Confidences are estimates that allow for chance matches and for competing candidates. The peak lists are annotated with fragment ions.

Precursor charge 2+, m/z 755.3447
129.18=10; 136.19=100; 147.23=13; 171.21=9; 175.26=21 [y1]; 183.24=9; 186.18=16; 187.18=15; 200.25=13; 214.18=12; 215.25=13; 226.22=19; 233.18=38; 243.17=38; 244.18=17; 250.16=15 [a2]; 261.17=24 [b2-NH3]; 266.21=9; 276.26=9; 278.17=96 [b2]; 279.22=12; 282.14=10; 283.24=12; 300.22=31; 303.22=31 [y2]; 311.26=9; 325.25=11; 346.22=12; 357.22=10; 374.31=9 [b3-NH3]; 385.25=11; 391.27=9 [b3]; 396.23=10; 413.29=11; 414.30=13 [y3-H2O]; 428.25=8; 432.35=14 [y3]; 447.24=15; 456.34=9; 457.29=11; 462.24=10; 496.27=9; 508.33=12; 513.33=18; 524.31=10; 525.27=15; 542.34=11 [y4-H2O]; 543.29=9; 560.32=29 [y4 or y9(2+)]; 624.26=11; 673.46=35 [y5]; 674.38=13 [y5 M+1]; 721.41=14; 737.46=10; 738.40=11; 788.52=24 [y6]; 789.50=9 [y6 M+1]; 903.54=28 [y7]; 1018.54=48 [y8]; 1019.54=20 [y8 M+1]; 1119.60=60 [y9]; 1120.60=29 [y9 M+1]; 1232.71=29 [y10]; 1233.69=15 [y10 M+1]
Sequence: YNLTDDDIQEQR
Probability: 0.99
Alternatives: n/a
Mods: none; Monoisotopic mass: 1508.6743 Da; Error: +0.4 ppm; Backbone bonds with an ion: 9 of 11; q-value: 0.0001; Protein's organism: Apis mellifera; Residues the ladder does not order: Y1-N2, I8-Q9

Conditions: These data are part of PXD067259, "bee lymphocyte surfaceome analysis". Source organism: Apis mellifera. Experimental condition: material: hemocytes; extract: cell-surface tryptic shaving peptides. Peptides were produced with trypsin as the protease. Setup: Orbitrap Exploris 240, HCD. Fragment tolerance: 0.5 m/z.